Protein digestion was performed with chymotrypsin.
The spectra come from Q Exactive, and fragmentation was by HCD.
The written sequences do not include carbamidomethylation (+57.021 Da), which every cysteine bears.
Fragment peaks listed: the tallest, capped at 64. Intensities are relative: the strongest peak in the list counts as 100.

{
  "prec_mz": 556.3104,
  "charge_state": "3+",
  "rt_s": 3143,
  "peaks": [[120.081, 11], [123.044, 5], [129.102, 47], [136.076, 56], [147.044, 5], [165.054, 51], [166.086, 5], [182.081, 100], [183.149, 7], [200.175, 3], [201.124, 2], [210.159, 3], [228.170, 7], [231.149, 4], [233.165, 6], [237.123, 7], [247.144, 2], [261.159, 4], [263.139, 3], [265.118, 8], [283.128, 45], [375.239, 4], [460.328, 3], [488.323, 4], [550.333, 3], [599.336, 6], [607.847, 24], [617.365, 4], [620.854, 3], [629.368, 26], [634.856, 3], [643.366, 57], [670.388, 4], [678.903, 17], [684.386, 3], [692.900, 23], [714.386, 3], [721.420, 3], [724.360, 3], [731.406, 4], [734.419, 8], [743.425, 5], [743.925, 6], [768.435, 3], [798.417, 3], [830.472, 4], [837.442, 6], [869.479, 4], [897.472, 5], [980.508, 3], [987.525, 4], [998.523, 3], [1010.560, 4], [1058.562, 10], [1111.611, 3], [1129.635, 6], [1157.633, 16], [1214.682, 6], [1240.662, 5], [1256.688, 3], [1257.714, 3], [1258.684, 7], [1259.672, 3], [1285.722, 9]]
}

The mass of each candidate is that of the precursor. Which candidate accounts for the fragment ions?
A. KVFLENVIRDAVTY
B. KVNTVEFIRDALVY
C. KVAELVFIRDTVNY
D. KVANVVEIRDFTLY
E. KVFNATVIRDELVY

A.

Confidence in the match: confident
Peak labels:
immonium F 120.08
immonium Y 136.08
y1 182.08
a2 200.18
VT internal 201.12
b2-H2O 210.16
b2 228.17
FL-CO internal 233.17
VF internal 247.14
FL internal 261.16
y2-H2O 265.12
y2 283.13
b3 375.24
a4 460.33
b4 488.32
b9++ 550.33
b10-NH3++ 599.34
b10++ 607.85
b5 617.37
b11-NH3++ 634.86
b11++ 643.37
b12-NH3++ 684.39
b12++ 692.90
b6-NH3 714.39
y6 724.36
b6 731.41
b13-H2O++ 734.42
b13++ 743.43
b13++ M+1 743.93
b7 830.47
y7 837.44
b10 1214.68
b11 1285.72